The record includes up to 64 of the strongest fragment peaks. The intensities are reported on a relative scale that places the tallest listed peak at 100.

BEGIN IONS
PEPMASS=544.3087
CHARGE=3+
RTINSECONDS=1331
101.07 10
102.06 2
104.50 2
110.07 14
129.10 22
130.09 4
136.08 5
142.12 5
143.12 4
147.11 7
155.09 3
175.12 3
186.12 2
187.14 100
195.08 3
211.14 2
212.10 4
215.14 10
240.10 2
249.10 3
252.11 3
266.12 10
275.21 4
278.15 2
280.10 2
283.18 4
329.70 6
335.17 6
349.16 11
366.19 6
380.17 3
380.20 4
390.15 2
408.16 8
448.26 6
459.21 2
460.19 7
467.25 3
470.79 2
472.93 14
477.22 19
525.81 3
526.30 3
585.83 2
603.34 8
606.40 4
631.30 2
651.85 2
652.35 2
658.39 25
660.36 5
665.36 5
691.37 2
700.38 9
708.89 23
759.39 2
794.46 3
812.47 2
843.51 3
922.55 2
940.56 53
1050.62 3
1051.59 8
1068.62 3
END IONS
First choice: TIPNHQPGKPLLGMK, probability 0.99
Modifications: none; Protein match: Ubiquinone biosynthesis O-methyltransferase, mitochondrial (COQ3, Q9NZJ6); Taxon: Homo sapiens; Measured neutral mass: 1629.904 Da; Order not fixed by the main ion series: T1-I2, G8-K9, P10-L11
Annotated peaks: Q immonium = 101.07, H immonium = 110.07, y1-H2O = 129.10, y1-NH3 = 130.09, y1 = 147.11, int. GK = 186.12, a2 = 187.14, int. IP = 211.14, int. PN = 212.10, b2 = 215.14, int. NH = 252.11, int. HQ = 266.12, y2 = 278.15, int. PGK = 283.18, y6++ = 329.70, y3 = 335.17, int. PNH = 349.16, int. NHQ = 380.17, y4 = 448.26, y9++ = 470.79, y13+++ = 472.93, int. PNHQ = 477.22, y10-NH3++ = 526.30, y11++ = 603.34, int. PGKPLL = 606.40, int. PNHQPG = 631.30, y12-NH3++ = 651.85, y12-NH3++ 13C = 652.35, y6 = 658.39, y12++ = 660.36, y13-NH3++ = 700.38, y13++ = 708.89, y8 = 843.51, y9 = 940.56, y10-NH3 = 1051.59, y10 = 1068.62

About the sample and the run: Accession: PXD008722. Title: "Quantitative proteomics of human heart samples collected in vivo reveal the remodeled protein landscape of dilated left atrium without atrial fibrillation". Biological source: Homo sapiens. Experimental condition: material: right atrium biopsy; clinical group: mitral valve regurgitation; fraction: 5. The peptides come from proteins digested with trypsin. The instrument in this experiment was Q Exactive; ions were fragmented by HCD.